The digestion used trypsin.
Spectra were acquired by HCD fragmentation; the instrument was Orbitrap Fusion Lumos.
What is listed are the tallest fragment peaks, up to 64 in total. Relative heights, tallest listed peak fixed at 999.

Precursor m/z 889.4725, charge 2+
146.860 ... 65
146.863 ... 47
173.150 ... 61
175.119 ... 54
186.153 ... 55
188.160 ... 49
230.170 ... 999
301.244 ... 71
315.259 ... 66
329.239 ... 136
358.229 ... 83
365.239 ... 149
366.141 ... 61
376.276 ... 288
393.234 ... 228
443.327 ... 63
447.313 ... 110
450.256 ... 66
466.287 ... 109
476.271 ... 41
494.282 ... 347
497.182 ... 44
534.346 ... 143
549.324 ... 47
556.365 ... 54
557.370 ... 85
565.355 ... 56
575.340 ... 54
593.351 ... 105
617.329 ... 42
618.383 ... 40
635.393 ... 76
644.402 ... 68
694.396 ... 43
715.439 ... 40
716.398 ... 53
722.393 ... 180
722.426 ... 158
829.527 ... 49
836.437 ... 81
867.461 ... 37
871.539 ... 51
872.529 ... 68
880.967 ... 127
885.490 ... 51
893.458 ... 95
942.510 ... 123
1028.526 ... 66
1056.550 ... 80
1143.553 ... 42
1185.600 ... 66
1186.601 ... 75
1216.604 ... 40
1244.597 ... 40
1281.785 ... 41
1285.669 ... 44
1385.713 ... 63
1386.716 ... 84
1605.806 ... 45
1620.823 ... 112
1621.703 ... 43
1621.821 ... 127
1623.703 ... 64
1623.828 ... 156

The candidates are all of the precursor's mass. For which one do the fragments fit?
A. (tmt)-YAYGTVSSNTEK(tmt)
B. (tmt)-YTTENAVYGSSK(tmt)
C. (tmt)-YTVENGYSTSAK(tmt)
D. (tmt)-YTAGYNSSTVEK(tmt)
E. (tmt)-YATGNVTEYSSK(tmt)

Option C. The b and y ions that match come to 3 for A, 4 for B, 17 for C, 4 for D and 3 for E.

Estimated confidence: 0.99
Fragment annotation:
| m/z | ion |
|---|---|
| 230.170 | tag ion |
| 365.239 | a1+ |
| 376.276 | y1+ |
| 393.234 | b1+ |
| 447.313 | y2+ |
| 466.287 | a2+ |
| 476.271 | b2-H2O+ |
| 494.282 | b2+ |
| 534.346 | y3+ |
| 565.355 | a3+ |
| 575.340 | b3-H2O+ |
| 593.351 | b3+ |
| 635.393 | y4+ |
| 694.396 | a4+ |
| 722.393 | b4+ |
| 722.426 | y5+ |
| 836.437 | b5+ |
| 880.967 | parent-NH3++ |
| 885.490 | y6+ |
| 893.458 | b6+ |
| 942.510 | y7+ |
| 1143.553 | b8+ |
| 1185.600 | y9+ |
| 1186.601 | y9+ 13C |
| 1216.604 | a9+ |
| 1244.597 | b9+ |
| 1385.713 | y11+ |
| 1386.716 | y11+ 13C |